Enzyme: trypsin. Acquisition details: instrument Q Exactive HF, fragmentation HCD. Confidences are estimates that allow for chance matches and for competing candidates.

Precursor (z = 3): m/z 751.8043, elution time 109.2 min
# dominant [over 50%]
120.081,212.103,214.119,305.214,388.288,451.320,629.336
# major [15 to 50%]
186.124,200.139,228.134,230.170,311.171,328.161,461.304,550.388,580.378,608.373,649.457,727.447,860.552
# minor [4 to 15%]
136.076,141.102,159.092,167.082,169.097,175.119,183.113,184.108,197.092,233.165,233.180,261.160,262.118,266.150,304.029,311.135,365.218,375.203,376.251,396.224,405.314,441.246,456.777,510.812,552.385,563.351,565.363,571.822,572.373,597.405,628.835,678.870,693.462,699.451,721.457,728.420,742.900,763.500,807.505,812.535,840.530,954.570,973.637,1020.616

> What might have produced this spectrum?
NVNIFK(tmtpro)FIIPNVVK(tmtpro) (99%)

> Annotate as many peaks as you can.
120.081: imm F
186.124: a2
197.092: b2-NH3
214.119: b2
305.214: tag ion
311.135: b3-NH3
311.171: internal-PNV
328.161: b3
375.203: internal-NIF
441.246: b4
451.320: y1
510.812: b6(2+)
550.388: y2
649.457: y3
693.462: internal-IFK(tmtpro)
727.447: internal-FK(tmtpro)F
763.500: y4
807.505: internal-NIFK(tmtpro)
840.530: internal-IFK(tmtpro)F
860.552: y5
973.637: y6
1020.616: b6

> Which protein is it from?
L-lactate dehydrogenase A chain (Ldha, P04642), residues 113 to 126; the same sequence is also encoded elsewhere (other genes: 4).

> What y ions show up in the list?
y1, y2, y3, y4, y5 and y6.

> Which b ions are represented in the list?
b2, b3, b4 and b6.

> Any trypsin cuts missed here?
Missed cleavages: 1; C-terminal to K6.